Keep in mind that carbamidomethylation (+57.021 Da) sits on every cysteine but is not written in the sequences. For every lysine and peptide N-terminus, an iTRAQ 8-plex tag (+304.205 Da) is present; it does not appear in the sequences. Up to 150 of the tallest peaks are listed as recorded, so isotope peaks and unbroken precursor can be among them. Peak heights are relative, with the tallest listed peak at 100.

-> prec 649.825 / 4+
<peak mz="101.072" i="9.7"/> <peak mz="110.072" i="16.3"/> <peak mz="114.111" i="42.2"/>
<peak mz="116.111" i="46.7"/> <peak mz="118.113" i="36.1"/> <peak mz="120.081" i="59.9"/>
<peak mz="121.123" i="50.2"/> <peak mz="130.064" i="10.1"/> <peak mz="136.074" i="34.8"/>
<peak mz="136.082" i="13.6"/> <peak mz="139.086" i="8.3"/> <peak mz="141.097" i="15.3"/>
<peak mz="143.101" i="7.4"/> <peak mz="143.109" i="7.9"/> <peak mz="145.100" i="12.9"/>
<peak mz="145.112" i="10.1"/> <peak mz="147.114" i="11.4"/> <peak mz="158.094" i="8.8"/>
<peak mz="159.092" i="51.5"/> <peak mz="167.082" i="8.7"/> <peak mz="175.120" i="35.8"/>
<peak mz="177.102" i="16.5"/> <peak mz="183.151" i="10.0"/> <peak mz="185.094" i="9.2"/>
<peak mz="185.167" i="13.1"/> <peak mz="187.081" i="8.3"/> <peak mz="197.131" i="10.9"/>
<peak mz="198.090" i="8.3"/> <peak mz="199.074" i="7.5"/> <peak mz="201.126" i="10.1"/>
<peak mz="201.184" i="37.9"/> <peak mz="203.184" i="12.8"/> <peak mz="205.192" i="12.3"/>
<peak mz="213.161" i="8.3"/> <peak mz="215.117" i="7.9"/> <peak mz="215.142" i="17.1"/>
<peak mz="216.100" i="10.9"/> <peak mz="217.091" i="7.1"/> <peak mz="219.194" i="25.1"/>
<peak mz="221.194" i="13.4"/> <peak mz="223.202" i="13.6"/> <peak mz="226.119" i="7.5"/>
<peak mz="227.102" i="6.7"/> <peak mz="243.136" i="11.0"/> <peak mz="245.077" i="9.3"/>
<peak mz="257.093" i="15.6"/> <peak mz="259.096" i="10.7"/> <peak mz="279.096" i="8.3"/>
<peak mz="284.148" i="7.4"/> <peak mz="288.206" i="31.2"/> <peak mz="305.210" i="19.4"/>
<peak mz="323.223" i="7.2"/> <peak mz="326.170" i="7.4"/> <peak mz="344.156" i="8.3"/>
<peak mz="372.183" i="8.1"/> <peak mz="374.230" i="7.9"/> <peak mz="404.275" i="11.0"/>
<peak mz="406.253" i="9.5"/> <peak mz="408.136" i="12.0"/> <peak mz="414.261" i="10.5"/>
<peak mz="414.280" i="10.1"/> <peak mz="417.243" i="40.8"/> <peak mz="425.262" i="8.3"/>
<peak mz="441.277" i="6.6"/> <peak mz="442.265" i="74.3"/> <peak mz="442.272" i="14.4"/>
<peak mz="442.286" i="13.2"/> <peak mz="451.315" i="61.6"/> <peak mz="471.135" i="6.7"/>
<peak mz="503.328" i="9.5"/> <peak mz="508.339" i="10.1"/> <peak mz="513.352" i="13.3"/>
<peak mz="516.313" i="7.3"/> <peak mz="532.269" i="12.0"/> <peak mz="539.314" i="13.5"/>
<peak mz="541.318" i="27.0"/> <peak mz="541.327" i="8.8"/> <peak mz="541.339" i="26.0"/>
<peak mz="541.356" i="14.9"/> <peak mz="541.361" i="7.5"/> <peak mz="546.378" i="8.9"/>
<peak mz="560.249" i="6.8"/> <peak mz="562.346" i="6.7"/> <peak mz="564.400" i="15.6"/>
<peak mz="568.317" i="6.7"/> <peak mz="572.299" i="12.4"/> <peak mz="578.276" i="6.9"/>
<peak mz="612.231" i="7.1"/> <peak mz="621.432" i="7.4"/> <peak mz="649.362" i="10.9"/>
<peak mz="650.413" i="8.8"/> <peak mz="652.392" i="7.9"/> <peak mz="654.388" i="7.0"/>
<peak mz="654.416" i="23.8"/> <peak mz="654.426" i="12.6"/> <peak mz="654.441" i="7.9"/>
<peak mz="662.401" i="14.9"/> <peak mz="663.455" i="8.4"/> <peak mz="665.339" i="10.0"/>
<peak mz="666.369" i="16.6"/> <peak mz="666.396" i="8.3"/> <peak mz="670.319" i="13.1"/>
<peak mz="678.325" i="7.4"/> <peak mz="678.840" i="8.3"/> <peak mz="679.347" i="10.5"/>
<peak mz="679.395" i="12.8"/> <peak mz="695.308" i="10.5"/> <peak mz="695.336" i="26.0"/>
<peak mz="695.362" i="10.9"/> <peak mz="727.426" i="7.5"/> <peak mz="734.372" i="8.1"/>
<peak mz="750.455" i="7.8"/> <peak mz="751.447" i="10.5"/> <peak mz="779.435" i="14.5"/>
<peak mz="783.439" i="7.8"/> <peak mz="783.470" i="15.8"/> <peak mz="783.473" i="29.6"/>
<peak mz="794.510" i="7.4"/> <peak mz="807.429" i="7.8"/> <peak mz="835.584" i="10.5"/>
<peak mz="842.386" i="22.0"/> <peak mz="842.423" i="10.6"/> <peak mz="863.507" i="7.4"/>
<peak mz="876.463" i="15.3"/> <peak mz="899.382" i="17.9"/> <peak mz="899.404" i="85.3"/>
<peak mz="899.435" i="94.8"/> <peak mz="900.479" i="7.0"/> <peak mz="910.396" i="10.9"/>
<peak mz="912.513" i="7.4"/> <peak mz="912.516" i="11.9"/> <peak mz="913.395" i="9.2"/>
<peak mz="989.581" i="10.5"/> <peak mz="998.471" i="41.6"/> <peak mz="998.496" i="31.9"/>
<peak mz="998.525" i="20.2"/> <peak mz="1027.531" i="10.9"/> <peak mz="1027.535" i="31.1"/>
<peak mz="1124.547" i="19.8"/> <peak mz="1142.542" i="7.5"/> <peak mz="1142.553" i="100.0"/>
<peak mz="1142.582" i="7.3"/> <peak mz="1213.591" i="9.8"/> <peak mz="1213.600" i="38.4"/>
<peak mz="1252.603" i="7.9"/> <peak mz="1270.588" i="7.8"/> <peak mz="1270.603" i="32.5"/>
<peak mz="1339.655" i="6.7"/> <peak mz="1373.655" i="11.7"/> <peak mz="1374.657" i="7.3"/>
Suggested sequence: HVLEEDDAGSQLVGFYDEIR
Match probability: 0.99
Close rivals: -
Explained intensity: 36%
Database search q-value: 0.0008
From protein: Inter-alpha-trypsin inhibitor heavy chain 5 (ITIH5, A0ABI7Y4J3)
Taxon: Felis catus
Measured neutral mass: 2595.271 Da
Annotation: imm(Q) 101.072; imm(H) 110.072; tag reporter 114.111; tag reporter 116.111; tag reporter 118.113; tag reporter 121.123; imm(Y) 136.074; y1-NH3 158.094; y1 175.120; internal AGS 216.100; y2 288.206; intact tag 305.210; internal AGSQ 344.156; a1 414.280; y3 417.243; b1 442.272; a2 513.352; y4 532.269; b2 541.339; b3 654.426; b10-H2O++ 670.319; y5 695.336; b4 783.470; y7 899.435; b5 912.516; y8 998.496; b6 1027.535; b7-H2O 1124.547; b7 1142.553; b8 1213.600; b9-H2O 1252.603; b9 1270.603; b10-H2O 1339.655

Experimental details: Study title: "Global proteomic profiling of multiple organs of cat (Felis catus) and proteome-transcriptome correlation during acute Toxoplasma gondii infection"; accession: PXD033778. The material is from Felis catus. Sample details: time: 7 days post-infection. Cleavage enzyme: trypsin. The instrument in this experiment was TripleTOF 5600.